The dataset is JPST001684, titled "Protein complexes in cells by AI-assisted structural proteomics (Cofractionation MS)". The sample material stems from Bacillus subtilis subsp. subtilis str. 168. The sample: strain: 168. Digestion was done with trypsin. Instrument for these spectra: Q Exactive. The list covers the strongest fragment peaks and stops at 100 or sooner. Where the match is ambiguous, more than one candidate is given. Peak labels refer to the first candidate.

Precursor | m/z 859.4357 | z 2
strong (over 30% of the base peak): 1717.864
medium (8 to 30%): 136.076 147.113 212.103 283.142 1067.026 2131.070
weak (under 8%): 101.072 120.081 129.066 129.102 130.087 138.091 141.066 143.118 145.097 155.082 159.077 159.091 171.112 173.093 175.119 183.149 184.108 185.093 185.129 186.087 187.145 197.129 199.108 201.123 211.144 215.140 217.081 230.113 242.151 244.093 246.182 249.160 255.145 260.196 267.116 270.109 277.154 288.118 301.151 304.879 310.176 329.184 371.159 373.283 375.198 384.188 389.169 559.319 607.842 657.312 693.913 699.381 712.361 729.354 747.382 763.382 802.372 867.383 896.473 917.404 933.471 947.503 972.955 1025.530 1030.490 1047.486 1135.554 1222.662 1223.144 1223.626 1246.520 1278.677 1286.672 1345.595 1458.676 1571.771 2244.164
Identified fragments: -
Putative IDs: not identified